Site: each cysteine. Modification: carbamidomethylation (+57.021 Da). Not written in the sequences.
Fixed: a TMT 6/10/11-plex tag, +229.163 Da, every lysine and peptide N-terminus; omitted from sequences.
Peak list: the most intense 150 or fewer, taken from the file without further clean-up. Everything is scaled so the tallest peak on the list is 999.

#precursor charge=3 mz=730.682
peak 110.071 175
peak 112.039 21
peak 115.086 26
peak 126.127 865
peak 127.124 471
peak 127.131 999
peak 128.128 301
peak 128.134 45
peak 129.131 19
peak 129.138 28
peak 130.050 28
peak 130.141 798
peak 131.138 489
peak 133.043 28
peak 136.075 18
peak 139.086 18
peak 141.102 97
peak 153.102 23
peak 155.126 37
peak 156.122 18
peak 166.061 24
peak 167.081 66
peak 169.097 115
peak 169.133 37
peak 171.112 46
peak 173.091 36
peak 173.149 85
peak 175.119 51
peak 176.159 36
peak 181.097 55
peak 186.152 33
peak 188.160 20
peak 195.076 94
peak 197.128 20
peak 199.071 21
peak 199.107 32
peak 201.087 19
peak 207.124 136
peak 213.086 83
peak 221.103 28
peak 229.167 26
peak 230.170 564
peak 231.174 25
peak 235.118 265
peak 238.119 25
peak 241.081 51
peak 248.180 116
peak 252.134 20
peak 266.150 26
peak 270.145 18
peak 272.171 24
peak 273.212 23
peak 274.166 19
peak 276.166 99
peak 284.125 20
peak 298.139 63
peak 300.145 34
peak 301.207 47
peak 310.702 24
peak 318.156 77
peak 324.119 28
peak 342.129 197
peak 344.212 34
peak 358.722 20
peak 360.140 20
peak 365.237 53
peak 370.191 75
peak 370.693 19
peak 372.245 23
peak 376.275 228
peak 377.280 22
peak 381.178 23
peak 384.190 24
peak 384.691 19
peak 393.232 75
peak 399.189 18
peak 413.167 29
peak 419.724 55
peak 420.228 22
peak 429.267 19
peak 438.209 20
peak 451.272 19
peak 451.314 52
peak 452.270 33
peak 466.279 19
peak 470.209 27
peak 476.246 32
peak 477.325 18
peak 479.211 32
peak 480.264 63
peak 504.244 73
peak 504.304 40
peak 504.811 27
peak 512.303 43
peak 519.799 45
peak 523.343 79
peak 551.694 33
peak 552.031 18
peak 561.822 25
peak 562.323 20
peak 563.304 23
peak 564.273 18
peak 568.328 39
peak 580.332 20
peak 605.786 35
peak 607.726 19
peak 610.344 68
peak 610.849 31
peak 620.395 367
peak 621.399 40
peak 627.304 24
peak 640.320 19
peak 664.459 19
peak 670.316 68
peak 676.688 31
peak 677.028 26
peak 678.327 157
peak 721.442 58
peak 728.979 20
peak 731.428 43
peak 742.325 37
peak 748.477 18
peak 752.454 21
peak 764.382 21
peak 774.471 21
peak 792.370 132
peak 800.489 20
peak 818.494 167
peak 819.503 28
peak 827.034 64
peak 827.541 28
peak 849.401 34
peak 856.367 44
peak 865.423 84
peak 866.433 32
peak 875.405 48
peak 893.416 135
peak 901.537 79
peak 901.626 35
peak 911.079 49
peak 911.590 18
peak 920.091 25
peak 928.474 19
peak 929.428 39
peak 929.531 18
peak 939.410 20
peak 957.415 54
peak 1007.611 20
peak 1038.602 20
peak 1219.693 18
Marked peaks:
110.071 immonium H
126.127 tag reporter
127.124 tag reporter
127.131 tag reporter
128.128 tag reporter
128.134 tag reporter
129.131 tag reporter
129.138 tag reporter
130.141 tag reporter
131.138 tag reporter
136.075 immonium Y
230.170 intact tag
231.174 intact tag M+1
310.702 y3++
365.237 a1
376.275 y1
377.280 y1 M+1
393.232 b1
451.272 y6-H3PO4++
452.270 a2
480.264 b2
519.799 y7-H3PO4++
523.343 y2
563.304 b3-CH4SO
568.328 y8-H3PO4++
620.395 y3
621.399 y3 M+1
627.304 b3
678.327 b4-CH4SO
721.442 y4
742.325 b4
792.370 b5-CH4SO
800.489 y5-H2O
818.494 y5
819.503 y5 M+1
856.367 b5
893.416 b6-CH4SO
901.537 y6-H3PO4
939.410 b6-H2O
957.415 b6
Suggested sequence: YSM[Oxidation]DNTPHT[Phospho]PTPFK (very strong)
Modified residues: oxidation on M3 and phosphorylation on T9; Molecular formula: C89[13C]8H147N20[15N]2O31PS; Neutral mass: 2189.024 Da; Residues the ladder does not order: P7-T9

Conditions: Organism(s): Homo sapiens. Peptides were produced with trypsin as the protease. MS/MS acquired on Q Exactive.